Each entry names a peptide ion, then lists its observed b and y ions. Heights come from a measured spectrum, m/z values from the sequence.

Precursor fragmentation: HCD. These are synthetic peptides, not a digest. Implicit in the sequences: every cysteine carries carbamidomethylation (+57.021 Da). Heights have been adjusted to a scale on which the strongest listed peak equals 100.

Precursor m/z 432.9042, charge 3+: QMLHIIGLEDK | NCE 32
147.113 30 y1
252.637 2 y4++
260.106 3 b2
262.140 71 y2
391.182 27 y3
462.761 21 y8++
504.266 15 y4
510.249 12 b4
519.303 5 y9++
561.288 100 y5
584.823 2 y10++
623.333 5 b5
674.372 46 y6
787.456 20 y7
924.515 3 y8

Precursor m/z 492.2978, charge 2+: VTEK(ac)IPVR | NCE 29
175.119 8 y1
201.123 26 b2
274.187 2 y2
327.719 5 y5++
371.240 91 y3
392.240 7 y6++
442.764 27 y7++
484.324 43 y4
500.271 11 b4
613.356 2 b5
654.430 54 y5
783.472 100 y6
884.520 48 y7

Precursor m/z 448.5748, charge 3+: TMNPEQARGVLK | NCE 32
147.113 28 y1
233.095 22 b2
260.197 14 y2
347.138 3 b3
386.245 4 y7++
416.287 3 y4
450.767 8 y8++
499.293 100 y9++
556.315 41 y10++
572.388 2 y5
621.835 4 y11++
643.425 8 y6
771.484 18 y7
900.526 12 y8
997.579 5 y9

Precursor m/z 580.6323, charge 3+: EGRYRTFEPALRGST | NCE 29
120.066 21 y1
187.071 3 b2
207.098 5 y2
331.672 19 b5++
343.172 6 b3
351.201 41 y7++
382.196 8 b6++
420.220 3 y4
455.730 8 b7++
520.251 95 b8++
533.304 10 y5
604.296 16 b10++
617.831 5 y11++
660.838 14 b11++
699.362 16 y12++
701.394 100 y7
763.385 3 b6
830.437 8 y8
977.505 5 y9
1078.553 5 y10

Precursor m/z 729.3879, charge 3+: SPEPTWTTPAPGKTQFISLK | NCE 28
147.113 8 y1
185.092 29 b2
260.197 3 y2
314.135 37 b3
347.229 7 y3
559.832 41 y10++
595.351 3 y11++
607.381 1 y5
643.877 25 y12++
694.401 14 y13++
698.314 4 b6
735.440 1 y6
744.925 18 y14++
799.362 1 b7
836.488 8 y7
837.964 21 y15++
888.488 12 y16++
900.410 5 b8
920.467 1 b17++
937.015 100 y17++
1001.536 17 y18++
1021.604 4 y9
1068.500 6 b10
1118.657 22 y10
1286.747 23 y12
1387.794 3 y13

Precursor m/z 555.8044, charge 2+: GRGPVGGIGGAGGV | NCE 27
118.086 41 y1
175.108 57 y2
214.130 6 b2
232.129 81 y3
271.151 3 b3
303.166 24 y4
347.703 2 b8++
360.188 23 y5
368.204 2 b4
376.214 3 b9++
404.725 22 b10++
417.209 64 y6
440.243 38 b11++
467.272 66 b5
468.754 53 b12++
497.265 64 b13++
524.294 19 b6
530.293 9 y7
581.315 19 b7
587.315 9 y8
644.336 30 y9
694.399 89 b8
751.421 39 b9
808.442 39 b10
840.457 2 y11
879.480 100 b11
897.479 8 y12
936.501 46 b12
993.522 33 b13